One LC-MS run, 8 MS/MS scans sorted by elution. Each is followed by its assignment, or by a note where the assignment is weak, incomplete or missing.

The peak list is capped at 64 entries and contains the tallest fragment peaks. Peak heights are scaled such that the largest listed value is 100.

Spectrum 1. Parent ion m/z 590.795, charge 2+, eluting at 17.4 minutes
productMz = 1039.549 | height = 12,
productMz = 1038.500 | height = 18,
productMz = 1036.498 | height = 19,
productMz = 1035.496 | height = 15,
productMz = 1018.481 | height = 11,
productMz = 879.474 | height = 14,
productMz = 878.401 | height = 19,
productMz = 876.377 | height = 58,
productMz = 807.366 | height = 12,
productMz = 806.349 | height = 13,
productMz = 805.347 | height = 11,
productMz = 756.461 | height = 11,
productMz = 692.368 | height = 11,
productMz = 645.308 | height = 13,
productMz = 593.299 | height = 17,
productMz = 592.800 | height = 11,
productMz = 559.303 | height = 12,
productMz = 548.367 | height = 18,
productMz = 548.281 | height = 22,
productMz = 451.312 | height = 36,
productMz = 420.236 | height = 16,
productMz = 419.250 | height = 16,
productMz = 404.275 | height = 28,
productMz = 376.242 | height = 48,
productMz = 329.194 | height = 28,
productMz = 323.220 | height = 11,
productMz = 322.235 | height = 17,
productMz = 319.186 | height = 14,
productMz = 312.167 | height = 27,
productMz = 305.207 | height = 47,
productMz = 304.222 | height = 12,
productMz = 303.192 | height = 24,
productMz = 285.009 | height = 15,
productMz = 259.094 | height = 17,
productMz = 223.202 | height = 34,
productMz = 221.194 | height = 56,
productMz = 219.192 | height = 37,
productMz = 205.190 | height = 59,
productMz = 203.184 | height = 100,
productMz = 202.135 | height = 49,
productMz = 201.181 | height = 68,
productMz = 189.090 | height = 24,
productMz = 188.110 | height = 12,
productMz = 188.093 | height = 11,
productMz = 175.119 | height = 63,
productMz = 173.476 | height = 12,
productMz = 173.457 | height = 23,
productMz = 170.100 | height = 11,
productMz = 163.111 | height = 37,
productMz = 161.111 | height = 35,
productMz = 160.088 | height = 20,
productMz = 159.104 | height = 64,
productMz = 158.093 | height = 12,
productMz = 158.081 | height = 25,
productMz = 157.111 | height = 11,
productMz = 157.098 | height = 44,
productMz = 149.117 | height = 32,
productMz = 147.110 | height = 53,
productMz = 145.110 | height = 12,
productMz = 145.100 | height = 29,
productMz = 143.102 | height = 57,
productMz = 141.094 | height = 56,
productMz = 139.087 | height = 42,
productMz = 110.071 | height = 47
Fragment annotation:
- 175.119: y1
- 329.194: y3
- 645.308: y6
- 805.347: y7
- 376.242: b1
- 593.299: b3
- 692.368: b4
- 158.093: y1-NH3
- 312.167: y3-NH3
Top hit: (itraq8)-AC(cam)GVC(cam)PGR (0.80); or none of these (0.20)

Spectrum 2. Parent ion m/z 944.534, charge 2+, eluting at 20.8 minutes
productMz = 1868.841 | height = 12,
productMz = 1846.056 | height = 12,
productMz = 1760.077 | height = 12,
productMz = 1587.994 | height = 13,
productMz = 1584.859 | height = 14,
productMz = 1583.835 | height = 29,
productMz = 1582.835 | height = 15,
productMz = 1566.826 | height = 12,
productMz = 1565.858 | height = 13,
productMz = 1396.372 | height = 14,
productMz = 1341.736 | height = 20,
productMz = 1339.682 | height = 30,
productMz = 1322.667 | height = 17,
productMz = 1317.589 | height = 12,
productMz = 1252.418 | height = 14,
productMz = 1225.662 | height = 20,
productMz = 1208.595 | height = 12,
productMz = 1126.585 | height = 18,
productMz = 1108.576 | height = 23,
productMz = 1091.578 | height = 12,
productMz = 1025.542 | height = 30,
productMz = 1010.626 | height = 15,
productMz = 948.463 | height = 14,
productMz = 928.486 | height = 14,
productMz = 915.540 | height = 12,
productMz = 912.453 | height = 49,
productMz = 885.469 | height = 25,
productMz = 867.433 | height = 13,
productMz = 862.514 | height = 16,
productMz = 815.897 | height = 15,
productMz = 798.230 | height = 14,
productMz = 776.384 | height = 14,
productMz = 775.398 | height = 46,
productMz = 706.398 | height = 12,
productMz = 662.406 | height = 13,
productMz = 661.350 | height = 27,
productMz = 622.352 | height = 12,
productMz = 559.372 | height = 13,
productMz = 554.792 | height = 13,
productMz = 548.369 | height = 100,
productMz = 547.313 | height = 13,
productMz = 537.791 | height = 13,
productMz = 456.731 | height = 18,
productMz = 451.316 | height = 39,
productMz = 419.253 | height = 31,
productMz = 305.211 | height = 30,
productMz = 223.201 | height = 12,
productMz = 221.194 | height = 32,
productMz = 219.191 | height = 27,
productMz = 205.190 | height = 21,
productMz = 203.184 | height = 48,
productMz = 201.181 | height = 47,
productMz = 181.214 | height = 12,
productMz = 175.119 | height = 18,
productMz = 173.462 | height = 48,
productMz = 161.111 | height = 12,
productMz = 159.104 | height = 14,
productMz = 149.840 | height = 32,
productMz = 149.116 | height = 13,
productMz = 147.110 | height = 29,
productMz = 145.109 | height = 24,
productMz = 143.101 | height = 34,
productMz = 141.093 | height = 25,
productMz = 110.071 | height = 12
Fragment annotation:
- 451.316: y1
- 548.369: y2
- 662.406: y3
- 862.514: y5
- 419.253: b1
- 547.313: b2
- 661.350: b3
- 775.398: b4
- 912.453: b5
- 456.731: b5++
- 1025.542: b6
- 1126.585: b7
- 1225.662: b8
- 1339.682: b9
- 1108.576: b7-H2O
- 554.792: b7-H2O++
- 1322.667: b9-NH3
- 110.071: imm(H)
- 305.211: intact tag
Top hit: (itraq8)-NQNNHLTVNPK(itraq8) picked at isotope +1 (0.99)
Chemical formula: C67[13C]14H135N25[15N]2O24 | Calculated mass: 1886.0584 Da | Backbone bonds with an ion: 10 of 10 | Taxon: Sus scrofa

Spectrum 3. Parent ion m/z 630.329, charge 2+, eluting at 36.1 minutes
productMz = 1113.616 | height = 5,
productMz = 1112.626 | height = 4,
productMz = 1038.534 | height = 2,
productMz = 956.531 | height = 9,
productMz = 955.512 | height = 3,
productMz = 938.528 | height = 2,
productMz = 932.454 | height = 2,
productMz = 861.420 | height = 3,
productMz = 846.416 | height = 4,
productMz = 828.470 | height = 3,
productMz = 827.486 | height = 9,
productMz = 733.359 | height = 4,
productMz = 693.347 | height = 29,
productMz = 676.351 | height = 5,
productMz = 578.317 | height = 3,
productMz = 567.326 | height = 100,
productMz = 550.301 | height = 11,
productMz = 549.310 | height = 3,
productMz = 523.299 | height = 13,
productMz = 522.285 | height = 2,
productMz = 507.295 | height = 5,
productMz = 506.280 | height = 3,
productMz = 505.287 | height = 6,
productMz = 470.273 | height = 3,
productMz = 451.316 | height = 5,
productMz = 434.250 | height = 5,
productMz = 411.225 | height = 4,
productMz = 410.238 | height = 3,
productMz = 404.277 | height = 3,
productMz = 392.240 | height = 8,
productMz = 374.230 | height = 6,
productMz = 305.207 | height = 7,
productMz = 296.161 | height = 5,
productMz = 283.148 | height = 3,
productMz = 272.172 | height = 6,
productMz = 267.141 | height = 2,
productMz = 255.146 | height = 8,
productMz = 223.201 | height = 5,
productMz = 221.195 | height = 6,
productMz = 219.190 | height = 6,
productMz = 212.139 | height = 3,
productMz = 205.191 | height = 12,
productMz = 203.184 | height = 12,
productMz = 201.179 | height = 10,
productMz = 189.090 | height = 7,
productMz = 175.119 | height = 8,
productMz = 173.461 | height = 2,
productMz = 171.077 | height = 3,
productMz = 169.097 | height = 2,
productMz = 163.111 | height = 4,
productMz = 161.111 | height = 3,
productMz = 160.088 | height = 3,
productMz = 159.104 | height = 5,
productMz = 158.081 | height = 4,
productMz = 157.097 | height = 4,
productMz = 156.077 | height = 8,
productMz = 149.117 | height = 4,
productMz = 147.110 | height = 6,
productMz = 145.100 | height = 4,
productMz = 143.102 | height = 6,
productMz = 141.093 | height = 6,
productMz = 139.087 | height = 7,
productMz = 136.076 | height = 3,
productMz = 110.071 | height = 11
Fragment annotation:
- 175.119: y1
- 272.172: y2
- 470.273: y4
- 567.326: y5
- 693.347: b3
- 255.146: y2-NH3
- 549.310: y5-H2O
- 550.301: y5-NH3
- 296.161: int PPT
Top hit: (itraq8)-SWDPPTPR (0.90)
Chemical formula: C50[13C]7H86N15[15N]O16 | Calculated mass: 1258.6613 Da | Backbone bonds with an ion: 4 of 7

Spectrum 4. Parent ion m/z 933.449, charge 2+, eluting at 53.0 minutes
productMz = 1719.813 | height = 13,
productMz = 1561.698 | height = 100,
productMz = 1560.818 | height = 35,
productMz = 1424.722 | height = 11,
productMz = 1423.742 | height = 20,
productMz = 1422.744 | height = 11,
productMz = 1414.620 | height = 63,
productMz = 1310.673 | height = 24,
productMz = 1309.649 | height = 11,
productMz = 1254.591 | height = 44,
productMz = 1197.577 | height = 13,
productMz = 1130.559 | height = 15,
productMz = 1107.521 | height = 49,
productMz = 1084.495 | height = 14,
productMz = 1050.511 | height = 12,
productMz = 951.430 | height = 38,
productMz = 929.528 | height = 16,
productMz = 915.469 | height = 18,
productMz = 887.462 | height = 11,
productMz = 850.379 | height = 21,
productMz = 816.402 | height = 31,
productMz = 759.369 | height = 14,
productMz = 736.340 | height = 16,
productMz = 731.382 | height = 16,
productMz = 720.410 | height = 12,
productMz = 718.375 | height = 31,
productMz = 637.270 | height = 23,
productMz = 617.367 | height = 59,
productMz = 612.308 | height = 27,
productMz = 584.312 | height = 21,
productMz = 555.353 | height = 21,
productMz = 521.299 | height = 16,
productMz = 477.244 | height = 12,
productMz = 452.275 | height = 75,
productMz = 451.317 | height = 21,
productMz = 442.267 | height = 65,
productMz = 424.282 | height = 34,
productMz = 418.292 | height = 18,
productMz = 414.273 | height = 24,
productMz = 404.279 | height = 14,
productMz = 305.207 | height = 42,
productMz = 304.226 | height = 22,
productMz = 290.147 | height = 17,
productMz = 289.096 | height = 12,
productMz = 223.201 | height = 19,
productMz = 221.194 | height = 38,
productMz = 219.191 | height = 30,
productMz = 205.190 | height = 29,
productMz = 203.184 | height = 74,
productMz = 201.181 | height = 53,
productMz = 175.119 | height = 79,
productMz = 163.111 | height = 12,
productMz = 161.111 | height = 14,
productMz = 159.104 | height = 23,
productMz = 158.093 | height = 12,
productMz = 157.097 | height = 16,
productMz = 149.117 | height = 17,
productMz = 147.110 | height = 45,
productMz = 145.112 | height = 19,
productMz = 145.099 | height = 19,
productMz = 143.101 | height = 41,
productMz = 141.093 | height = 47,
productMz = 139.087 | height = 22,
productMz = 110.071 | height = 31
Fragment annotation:
- 175.119: y1
- 477.244: y4
- 637.270: y5
- 736.340: y6
- 850.379: y7
- 951.430: y8
- 1050.511: y9
- 1107.521: y10
- 1254.591: y11
- 1414.620: y12
- 452.275: b1
- 612.308: b2
- 759.369: b3
- 816.402: b4
- 915.469: b5
- 1130.559: b7
- 158.093: y1-NH3
- 424.282: a1
- 584.312: a2
- 731.382: a3
Top hit: (itraq8)-FC(cam)FGVTNVC(cam)QSSR (0.99)
Chemical formula: C72[13C]7H124N23[15N]O24S2 | Calculated mass: 1864.8867 Da | Backbone bonds with an ion: 10 of 12

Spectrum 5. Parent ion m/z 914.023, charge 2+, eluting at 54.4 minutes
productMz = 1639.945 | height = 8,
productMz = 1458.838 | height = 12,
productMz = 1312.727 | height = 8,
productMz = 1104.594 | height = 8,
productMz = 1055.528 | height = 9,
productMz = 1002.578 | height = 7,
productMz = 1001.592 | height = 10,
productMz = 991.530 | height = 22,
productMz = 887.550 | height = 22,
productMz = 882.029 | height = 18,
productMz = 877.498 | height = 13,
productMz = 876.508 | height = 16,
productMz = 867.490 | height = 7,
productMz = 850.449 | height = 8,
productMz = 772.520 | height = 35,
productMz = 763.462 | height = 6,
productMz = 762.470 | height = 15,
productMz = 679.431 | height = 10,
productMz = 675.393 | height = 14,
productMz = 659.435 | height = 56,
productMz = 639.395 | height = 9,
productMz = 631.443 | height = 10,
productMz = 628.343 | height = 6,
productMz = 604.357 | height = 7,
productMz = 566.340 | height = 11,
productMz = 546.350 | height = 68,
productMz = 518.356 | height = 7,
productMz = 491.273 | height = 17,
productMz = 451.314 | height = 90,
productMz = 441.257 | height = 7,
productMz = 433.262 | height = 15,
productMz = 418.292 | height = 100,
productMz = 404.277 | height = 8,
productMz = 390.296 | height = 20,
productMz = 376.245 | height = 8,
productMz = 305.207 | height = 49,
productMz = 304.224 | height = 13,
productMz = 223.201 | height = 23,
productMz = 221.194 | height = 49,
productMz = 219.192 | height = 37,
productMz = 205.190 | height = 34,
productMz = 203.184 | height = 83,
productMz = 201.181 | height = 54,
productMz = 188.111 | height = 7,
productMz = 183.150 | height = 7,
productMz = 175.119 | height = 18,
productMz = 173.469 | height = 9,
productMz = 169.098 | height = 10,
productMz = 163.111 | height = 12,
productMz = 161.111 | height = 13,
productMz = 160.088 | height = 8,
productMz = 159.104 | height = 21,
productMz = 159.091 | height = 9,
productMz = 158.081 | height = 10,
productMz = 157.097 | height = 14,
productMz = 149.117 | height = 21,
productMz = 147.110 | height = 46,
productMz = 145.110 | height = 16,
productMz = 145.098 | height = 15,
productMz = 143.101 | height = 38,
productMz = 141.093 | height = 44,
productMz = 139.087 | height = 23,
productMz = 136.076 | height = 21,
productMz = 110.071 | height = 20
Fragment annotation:
- 451.314: y1
- 566.340: y2
- 679.431: y3
- 1055.528: y6
- 418.292: b1
- 546.350: b2
- 659.435: b3
- 772.520: b4
- 887.550: b5
- 1001.592: b6
- 876.508: y5-CH4SO
- 991.530: y6-CH4SO
- 1312.727: b9-CH4SO
- 390.296: a1
- 518.356: a2
- 631.443: a3
- 882.029: parent-CH4SO++
Top hit: (itraq8)-IQLIN(deam)NM(ox)LDK(itraq8) (0.95)
Chemical formula: C66[13C]14H139N19[15N]2O24S | Calculated mass: 1826.0433 Da | Backbone bonds with an ion: 9 of 9

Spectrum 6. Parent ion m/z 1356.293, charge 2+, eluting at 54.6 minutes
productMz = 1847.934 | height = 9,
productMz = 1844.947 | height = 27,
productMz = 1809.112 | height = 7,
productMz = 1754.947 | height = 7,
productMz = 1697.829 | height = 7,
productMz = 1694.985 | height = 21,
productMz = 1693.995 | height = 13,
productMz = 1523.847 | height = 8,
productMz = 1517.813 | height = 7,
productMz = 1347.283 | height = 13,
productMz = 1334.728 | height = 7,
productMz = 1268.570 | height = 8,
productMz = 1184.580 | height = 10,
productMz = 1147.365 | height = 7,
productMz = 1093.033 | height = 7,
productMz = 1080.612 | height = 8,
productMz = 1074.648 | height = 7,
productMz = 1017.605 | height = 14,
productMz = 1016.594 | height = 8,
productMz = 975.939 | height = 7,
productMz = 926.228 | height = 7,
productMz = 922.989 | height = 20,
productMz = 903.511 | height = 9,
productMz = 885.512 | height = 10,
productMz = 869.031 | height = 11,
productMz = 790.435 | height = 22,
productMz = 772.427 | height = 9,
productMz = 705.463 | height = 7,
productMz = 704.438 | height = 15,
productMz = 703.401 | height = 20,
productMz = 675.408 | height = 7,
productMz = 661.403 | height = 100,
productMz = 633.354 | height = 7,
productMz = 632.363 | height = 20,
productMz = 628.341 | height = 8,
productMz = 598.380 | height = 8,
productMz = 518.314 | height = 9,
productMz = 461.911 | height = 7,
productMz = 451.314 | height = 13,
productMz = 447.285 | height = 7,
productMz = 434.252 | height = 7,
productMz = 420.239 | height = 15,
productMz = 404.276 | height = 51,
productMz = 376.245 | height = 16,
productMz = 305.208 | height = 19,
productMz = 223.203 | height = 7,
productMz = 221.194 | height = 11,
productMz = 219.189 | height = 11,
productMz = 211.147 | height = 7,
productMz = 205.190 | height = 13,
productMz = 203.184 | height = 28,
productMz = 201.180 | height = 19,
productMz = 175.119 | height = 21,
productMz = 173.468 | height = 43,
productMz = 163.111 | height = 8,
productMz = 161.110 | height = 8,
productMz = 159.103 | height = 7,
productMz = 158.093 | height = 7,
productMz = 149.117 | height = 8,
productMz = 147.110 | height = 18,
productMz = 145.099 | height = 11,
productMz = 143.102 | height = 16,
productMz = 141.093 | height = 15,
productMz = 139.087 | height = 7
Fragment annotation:
- 451.314: y1
- 1523.847: y11
- 1693.995: y13
- 404.276: b1
- 518.314: b2
- 632.363: b3
- 703.401: b4
- 790.435: b5
- 903.511: b6
- 1016.594: b7
- 1080.612: b18++
- 772.427: b5-H2O
- 885.512: b6-H2O
- 675.408: a4
- 305.208: intact tag
- 1017.605: b7 M+1
- 1694.985: y13 M+1
Top hit: (itraq8)-VNNASLIGLGYTQTLRPGVK(itraq8) picked at isotope +2 (0.90)
Chemical formula: C107[13C]14H205N33[15N]2O34 | Calculated mass: 2708.5799 Da | Backbone bonds with an ion: 10 of 19

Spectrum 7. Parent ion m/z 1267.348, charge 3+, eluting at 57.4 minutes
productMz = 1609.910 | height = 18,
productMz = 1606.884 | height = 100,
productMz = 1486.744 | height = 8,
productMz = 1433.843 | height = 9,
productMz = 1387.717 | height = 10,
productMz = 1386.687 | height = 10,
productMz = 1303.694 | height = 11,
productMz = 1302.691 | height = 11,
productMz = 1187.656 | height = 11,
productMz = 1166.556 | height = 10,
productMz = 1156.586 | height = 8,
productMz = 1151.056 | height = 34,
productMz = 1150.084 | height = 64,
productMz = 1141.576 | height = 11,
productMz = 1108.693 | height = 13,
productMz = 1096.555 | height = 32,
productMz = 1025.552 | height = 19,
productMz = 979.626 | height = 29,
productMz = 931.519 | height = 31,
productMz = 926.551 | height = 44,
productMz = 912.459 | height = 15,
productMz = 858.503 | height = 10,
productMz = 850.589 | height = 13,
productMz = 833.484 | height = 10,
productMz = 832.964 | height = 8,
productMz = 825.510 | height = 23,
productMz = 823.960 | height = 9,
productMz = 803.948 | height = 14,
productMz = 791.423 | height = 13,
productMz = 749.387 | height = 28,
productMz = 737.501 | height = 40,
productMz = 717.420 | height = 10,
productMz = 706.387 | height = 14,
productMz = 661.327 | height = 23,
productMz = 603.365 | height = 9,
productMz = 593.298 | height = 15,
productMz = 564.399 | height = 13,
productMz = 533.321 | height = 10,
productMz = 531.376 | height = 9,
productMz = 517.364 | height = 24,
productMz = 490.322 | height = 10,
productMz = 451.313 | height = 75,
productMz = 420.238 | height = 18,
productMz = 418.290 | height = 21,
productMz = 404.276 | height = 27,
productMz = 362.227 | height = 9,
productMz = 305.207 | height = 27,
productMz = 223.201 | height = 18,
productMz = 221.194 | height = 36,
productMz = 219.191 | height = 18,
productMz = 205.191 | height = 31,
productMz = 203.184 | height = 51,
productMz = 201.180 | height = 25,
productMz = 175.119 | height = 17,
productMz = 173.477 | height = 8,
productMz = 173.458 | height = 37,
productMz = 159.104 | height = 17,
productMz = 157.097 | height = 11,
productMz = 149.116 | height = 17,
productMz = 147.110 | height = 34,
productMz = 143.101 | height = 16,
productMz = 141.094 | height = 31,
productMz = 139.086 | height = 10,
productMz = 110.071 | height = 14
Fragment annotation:
- 451.313: y1
- 564.399: y2
- 825.510: y4
- 1108.693: y7
- 737.501: b1
- 850.589: b2
- 979.626: b3
- 490.322: b3++
- 603.365: b5++
- 1433.843: b7
- 717.420: b7++
- 832.964: b10++
- 823.960: b10-H2O++
- 110.071: imm(H)
- 305.207: intact tag
Top hit: (itraq8)-K(itraq8)IEPELDGSSPVTSHDSSTN(deam)GLINFIK(itraq8) picked at isotope +1 (0.85); or none of these (0.15)
Chemical formula: C146[13C]21H272N41[15N]3O55 | Calculated mass: 3798.0455 Da | Backbone bonds with an ion: 10 of 26

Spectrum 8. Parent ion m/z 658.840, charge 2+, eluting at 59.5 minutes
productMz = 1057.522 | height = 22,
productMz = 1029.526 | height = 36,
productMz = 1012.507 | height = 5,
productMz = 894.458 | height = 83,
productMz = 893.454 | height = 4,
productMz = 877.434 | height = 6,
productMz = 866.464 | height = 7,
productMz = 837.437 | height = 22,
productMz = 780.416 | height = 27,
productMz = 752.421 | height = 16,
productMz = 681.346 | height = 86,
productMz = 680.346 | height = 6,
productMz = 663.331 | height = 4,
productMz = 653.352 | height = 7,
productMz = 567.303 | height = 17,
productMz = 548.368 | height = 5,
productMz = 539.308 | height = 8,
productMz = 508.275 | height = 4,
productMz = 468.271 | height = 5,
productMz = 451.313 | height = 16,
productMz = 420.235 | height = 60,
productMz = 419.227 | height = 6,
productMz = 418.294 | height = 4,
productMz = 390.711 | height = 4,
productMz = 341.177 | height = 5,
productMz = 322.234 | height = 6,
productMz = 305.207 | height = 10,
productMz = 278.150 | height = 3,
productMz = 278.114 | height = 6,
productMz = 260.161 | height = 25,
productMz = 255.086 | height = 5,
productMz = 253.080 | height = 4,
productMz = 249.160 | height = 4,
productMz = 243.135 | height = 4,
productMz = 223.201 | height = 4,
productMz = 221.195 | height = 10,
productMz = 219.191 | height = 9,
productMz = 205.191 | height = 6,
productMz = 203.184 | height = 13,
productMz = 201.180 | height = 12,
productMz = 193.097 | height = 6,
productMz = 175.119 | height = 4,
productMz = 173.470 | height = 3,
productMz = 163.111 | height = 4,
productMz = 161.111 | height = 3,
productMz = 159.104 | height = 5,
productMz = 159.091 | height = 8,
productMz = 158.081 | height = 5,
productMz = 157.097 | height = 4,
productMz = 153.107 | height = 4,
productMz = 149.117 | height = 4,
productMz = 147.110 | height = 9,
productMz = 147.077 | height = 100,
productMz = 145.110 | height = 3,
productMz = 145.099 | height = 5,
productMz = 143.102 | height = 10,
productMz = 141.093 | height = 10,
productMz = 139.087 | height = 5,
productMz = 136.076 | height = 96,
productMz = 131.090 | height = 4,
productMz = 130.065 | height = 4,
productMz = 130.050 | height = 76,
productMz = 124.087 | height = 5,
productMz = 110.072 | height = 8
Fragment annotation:
- 147.077: y1
- 260.161: y2
- 420.235: b1
- 567.303: b2
- 681.346: b3
- 780.416: b4
- 837.437: b5
- 894.458: b6
- 1057.522: b7
- 130.050: y1-NH3
- 243.135: y2-NH3
- 663.331: b3-H2O
- 877.434: b6-NH3
- 539.308: a2
- 653.352: a3
- 752.421: a4
- 866.464: a6
- 1029.526: a7
- 157.097: int VG
- 278.114: int GGY
- 136.076: imm(Y)
Top hit: (itraq8)-DFNVGGYIQ (0.99)
Chemical formula: C53[13C]7H89N14[15N]O18 | Calculated mass: 1315.6715 Da | Backbone bonds with an ion: 8 of 8

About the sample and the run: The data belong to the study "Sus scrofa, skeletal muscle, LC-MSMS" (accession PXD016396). The specimen is from Sus scrofa domesticus. Muscle lysed in SDS/urea buffer with PMSF, reduced with TCEP, alkylated with iodoacetamide, trypsin digested, iTRAQ 8-plex labelled, pooled and fractionated; nano-LC-MS/MS on an Orbitrap instrument. Recorded for this sample: run type: fraction series; strain: Duroc x Landrace x Large White crossbred; material: longissimus dorsi skeletal muscle; multiplexed diets: control (1.31% lysine), lysine deficiency (0.83% lysine), lysine rescue, pooled reference; fraction: 14. Enzyme: trypsin. Instrument and fragmentation method: Orbitrap Fusion, HCD.